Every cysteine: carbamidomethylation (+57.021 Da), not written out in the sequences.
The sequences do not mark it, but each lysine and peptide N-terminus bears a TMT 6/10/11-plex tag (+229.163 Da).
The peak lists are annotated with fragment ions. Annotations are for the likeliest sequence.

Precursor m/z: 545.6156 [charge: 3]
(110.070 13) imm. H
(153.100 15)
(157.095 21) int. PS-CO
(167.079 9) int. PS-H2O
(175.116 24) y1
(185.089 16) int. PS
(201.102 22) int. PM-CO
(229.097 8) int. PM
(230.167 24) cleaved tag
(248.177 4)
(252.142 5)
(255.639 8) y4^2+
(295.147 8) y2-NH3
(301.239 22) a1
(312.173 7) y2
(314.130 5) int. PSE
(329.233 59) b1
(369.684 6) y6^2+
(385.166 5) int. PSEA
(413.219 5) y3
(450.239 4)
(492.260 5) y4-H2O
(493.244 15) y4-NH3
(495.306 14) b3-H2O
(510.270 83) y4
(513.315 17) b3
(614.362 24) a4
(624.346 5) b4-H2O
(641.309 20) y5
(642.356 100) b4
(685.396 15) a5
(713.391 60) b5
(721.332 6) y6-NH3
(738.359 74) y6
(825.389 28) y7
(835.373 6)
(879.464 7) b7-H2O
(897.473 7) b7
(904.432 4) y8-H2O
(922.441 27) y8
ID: VPSEAPSPMPTHR
Posterior probability: 99%
PTMs: only the fixed ones; Elemental formula: C68[13C]4H116N19[15N]O21S; Calculated mass: 1633.8449 Da; Matched intensity: 96%; Backbone bonds with an ion: 11 of 12; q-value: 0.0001; Measured neutral mass: 1633.825 Da; Order not fixed by the main ion series: P2-S3

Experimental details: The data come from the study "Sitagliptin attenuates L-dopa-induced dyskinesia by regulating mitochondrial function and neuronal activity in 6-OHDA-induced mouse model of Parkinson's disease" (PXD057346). Taxonomy: Mus musculus. Sample details: run type: fraction series; material: striatum; mixed conditions: vehicle + L-dopa and sitagliptin + L-dopa; fraction: fraction 01. The digestion used trypsin. The peptide ions were fragmented by HCD; the mass spectrometer was Orbitrap Exploris 240.